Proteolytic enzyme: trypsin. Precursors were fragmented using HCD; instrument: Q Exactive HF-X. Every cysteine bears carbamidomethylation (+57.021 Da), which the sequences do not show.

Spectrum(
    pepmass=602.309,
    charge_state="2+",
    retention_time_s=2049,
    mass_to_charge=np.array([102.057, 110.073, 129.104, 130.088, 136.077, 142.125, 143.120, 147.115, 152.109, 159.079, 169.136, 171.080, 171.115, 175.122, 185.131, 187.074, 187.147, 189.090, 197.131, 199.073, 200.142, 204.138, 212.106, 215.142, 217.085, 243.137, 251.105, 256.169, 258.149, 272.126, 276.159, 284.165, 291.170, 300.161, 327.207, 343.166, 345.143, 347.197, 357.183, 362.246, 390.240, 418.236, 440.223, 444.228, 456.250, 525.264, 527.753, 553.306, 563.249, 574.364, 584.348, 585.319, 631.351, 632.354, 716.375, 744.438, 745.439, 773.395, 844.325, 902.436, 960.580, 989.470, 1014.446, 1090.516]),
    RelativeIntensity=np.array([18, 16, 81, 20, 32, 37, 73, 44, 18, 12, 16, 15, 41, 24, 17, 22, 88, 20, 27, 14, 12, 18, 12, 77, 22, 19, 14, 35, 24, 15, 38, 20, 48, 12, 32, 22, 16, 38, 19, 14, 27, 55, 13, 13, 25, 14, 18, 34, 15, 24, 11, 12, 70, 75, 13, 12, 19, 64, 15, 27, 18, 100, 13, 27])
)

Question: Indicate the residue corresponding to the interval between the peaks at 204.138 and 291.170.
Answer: The residue mass of serine (S) is 87.032, which matches the gap of 87.032.

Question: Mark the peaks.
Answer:
- 147.115: y1
- 204.138: y2
- 291.170: y3
- 390.240: y4
- 553.306: y5
- 716.375: y6
- 773.395: y7
- 902.436: y8
- 989.470: y9
- 1090.516: y10
- 215.142: b2
- 129.104: y1-18
- 130.088: y1-17
- 197.131: b2-18
- 284.165: b3-18
- 187.147: a2
- 102.057: imm E
- 136.077: imm Y

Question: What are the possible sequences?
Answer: LTSEGYYVSGK [0.99]

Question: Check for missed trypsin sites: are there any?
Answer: The peptide contains none.

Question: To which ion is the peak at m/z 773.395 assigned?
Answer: The ion y7 accounts for m/z 773.395: the last 7 residues (GYYVSGK), charge 1+.

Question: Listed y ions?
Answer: y1, y2, y3, y4, y5, y6, y7, y8, y9 and y10.